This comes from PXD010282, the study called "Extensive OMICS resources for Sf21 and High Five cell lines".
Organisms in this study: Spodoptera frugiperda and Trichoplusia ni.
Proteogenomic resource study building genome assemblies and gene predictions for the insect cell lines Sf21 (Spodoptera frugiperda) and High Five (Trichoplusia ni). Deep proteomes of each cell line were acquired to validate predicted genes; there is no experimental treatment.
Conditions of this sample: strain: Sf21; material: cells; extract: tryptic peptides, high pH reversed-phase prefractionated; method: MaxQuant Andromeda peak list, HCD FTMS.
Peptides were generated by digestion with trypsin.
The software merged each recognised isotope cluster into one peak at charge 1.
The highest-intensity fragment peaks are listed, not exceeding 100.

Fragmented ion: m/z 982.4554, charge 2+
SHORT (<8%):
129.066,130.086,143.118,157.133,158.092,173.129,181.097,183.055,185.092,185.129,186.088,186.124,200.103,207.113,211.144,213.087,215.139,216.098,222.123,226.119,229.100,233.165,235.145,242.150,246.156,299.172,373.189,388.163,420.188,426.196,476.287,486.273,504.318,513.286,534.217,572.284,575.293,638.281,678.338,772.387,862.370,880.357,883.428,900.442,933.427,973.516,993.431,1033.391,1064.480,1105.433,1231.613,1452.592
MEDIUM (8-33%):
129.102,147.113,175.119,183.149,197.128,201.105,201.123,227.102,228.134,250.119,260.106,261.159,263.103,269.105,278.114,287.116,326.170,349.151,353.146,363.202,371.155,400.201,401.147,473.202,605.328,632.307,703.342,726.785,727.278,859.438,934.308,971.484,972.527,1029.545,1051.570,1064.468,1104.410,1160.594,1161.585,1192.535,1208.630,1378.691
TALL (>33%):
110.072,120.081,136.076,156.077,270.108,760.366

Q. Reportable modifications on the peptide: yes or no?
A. The answer is no.

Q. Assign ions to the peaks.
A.
156.077 y(1) +H
287.116 y(2) +M
400.201 y(3) +L
513.286 y(4) +I
772.387 y(6) +MQ
900.442 y(7) +Q
971.484 y(8) +A
229.100 b(2) +MP
401.147 b(4) +GD
880.357 b(8)
993.431 b(9) +L
1064.468 b(10) +A
1192.535 b(11) +Q
269.105 y(2)-H2O
883.428 y(7)-NH3
201.105 a(2)
270.108 internal PGD
371.155 internal PGDT
373.189 internal MQI
388.163 internal QMQ
486.273 internal MQIL
534.217 internal PGDTY
110.072 imm(H)
136.076 imm(Y)

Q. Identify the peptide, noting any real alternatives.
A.
  MPGDTYSQLAQMQILMH (very strong, 99%)

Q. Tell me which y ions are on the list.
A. y1, y2, y3, y4, y6, y7 and y8.

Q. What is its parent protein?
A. Nuclear pore protein (SFRICE_000322, A0A2H1VJB7, Spodoptera frugiperda), residues 805 to 821; it is shared, with other genes numbering 1.

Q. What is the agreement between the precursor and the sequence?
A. Calculated m/z: 982.4574; error: -2.0 ppm.